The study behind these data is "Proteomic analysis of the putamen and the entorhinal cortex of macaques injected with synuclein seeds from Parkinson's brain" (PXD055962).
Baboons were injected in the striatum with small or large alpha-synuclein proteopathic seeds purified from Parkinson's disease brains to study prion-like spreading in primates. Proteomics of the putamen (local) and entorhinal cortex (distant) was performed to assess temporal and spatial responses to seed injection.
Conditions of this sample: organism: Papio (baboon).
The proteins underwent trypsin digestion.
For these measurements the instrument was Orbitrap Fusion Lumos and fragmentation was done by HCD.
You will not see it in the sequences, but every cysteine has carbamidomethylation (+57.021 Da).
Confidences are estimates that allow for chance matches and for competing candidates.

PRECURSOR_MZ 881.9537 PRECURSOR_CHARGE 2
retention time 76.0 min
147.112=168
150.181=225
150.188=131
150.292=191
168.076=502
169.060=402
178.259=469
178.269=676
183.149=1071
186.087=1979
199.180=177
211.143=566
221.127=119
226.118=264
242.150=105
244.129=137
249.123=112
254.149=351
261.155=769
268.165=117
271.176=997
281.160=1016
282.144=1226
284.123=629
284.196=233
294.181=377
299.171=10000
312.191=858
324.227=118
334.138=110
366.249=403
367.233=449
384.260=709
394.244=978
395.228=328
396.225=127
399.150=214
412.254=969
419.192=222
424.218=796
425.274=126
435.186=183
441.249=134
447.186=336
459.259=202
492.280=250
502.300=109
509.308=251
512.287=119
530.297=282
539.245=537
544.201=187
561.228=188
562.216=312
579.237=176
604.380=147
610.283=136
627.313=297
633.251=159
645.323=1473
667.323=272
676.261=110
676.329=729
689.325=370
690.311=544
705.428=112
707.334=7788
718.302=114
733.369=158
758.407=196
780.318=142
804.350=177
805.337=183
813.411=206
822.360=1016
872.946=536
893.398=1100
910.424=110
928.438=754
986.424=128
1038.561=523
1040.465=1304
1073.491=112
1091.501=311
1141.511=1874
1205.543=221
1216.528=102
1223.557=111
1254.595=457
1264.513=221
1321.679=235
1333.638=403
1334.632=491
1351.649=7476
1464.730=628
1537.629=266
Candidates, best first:
1. QGLLPLTFADPADYNK: 0.99
Modifications: none
Mass error: -0.5 ppm
Share of listed intensity explained: 87%
Backbone bonds with an ion: 14 of 15
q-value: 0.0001
Source protein: Aconitate hydratase, mitochondrial (ACO2, A0A2I3LLP0)
Identified fragments: y1 147.112, b2-H2O 168.076, b2-NH3 169.060, internal LP-CO 183.149, b2 186.087, internal LP 211.143, internal TF-CO 221.127, y2-NH3 244.129, internal TF 249.123, y2 261.155, a3 271.176, b3-H2O 281.160, b3-NH3 282.144, internal ADP 284.123, internal GLL 284.196, internal PLT-H2O 294.181, b3 299.171, internal PLT 312.191, internal LLP 324.227, internal FAD 334.138, a4 384.260, b4-H2O 394.244, b4-NH3 395.228, internal DPAD 399.150, b4 412.254, y3 424.218, internal LPLT 425.274, internal TFAD 435.186, internal PADY 447.186, internal PLTF 459.259, b5-NH3 492.280, b5 509.308, internal PLTFA 530.297, y4 539.245, internal PADYN 561.228, b6-H2O 604.380, y5 610.283, internal PLTFAD 645.323, y12-H2O++ 667.323, y12++ 676.329, y6-H2O 689.325, y6-NH3 690.311, b7-H2O 705.428, y6 707.334, y7-H2O 804.350, y7-NH3 805.337, y7 822.360, precursor-H2O++ 872.946, y8 893.398, b10-H2O 1038.561, y9 1040.465, y10 1141.511, y11 1254.595, b13-H2O 1321.679, y12-H2O 1333.638, y12-NH3 1334.632, y12 1351.649, y13 1464.730